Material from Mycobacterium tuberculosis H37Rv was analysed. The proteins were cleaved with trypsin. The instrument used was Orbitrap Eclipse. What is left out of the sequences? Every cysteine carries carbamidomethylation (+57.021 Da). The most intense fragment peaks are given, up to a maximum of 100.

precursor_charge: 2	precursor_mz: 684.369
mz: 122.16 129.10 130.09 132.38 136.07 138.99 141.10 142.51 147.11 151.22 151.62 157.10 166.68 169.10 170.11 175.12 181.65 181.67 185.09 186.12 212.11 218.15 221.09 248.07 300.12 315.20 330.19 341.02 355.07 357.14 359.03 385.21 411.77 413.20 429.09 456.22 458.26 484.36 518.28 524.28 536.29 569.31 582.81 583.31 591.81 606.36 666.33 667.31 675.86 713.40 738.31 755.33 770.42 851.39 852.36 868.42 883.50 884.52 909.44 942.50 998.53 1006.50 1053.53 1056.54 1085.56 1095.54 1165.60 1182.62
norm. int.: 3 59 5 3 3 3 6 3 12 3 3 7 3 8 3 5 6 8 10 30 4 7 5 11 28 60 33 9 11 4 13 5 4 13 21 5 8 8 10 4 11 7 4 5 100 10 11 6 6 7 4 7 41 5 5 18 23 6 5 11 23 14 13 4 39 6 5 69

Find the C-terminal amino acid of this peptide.
Lysine, K.

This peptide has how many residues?
Peptide length = 14 residues.

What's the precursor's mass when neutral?
Taking the proton mass 1.00728 off the m/z and then multiplying by 2 gives 1366.723 Da.

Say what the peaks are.
* 147.11 = y1 +K
* 218.15 = y2 +A
* 315.20 = y3 +P
* 713.40 = y7
* 770.42 = y8 +G
* 883.50 = y9 +L
* 998.53 = y10 +D
* 1085.56 = y11 +S
* 1182.62 = y12 +P
* 591.81 = y12++
* 186.12 = b2 +GK
* 1053.53 = b11
* 129.10 = y1-H2O
* 130.09 = y1-NH3
* 169.10 = b2-NH3
* 157.10 = PS-CO internal
* 185.09 = PS internal
* 300.12 = PSD internal
* 413.20 = PSDL internal

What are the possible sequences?
GKPSDLGGNNLPAK (prob. 99%)

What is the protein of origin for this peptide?
Diacylglycerol acyltransferase/mycolyltransferase Ag85A (fbpA, P9WQP3), residues 257 to 270.

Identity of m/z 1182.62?
The ion at m/z 1182.62 is y12, corresponding to the last 12 residues (PSDLGGNNLPAK), charge 1+.